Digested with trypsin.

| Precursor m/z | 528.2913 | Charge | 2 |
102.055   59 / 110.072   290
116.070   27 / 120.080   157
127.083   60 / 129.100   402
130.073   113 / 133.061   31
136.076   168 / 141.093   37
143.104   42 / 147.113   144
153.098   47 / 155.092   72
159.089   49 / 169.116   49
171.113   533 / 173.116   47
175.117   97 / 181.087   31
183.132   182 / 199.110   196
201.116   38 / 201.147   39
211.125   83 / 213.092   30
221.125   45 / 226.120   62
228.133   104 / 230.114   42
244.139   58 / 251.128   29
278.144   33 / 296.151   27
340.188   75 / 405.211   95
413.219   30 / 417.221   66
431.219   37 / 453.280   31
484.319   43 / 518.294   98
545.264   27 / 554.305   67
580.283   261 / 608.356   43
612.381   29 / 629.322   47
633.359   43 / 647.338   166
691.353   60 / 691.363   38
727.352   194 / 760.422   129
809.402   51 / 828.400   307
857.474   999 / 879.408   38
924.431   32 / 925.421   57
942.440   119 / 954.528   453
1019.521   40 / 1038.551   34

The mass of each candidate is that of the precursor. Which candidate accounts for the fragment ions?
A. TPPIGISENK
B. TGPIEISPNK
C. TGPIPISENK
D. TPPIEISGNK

D

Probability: 99%
Peaks accounted for: 147.11 y1 +K; 405.21 y4 +SGN; 518.29 y5 +I; 647.34 y6 +E; 760.42 y7 +I; 857.47 y8 +P; 954.53 y9 +P; 199.11 b2 +TP; 629.32 y6-18; 633.36 b6-18; 171.11 a2; 340.19 internal PIE; 102.06 immonium E